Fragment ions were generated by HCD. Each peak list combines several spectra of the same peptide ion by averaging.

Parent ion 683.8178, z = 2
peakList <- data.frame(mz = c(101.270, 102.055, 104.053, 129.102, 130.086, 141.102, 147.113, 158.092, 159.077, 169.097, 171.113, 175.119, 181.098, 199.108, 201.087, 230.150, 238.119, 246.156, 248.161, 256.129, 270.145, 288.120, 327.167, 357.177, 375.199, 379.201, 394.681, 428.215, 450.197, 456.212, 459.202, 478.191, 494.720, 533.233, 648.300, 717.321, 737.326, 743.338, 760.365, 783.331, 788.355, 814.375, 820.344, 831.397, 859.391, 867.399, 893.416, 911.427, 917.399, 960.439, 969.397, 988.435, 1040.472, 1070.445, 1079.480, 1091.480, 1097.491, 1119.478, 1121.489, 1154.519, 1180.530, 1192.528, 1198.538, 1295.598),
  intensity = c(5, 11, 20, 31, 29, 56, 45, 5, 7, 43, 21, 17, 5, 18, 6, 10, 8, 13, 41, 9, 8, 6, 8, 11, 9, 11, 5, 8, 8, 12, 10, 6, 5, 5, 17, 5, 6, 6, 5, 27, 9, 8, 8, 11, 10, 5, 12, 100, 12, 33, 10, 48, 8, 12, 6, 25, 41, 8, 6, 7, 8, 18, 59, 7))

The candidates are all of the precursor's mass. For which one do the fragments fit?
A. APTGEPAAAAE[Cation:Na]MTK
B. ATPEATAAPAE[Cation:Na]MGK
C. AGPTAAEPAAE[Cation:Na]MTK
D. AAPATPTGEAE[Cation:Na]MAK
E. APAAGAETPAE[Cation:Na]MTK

Final answer: A, APTGEPAAAAE[Cation:Na]MTK. Matching the b and y ions to the spectrum gives 17 for A, 5 for B, 10 for C, 4 for D and 9 for E.

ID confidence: 99%
Interpreted peaks: 911.427 y_9; 1198.538 y_12; 141.102 a_2; 988.435 b_11; 147.113 y_1; 169.097 b_2; 248.161 y_2; 1097.491 y_11; 960.439 a_11; 129.102 y_1-H2O; 130.086 y_1-NH3; 1091.480 a_12; 171.113 int PT-CO; 104.053 Imm-M; 199.108 int PT; 648.300 y_13++; 456.212 b_5; 893.416 y_9-H2O; 379.201 y_3; 102.055 Imm-E; 230.150 y_2-H2O; 256.129 int PTG; 327.167 b_4; 238.119 int PTG-H2O; 428.215 a_5; 1040.472 y_10; 270.145 b_3; 1180.530 y_12-H2O; 814.375 y_8; 1119.478 b_12; 1295.598 y_13; 159.077 int TG; 743.338 y_7; 1079.480 y_11-H2O; 288.120 int TGE; 533.233 int PAAAAE[Cation:Na]; 181.098 int PT-H2O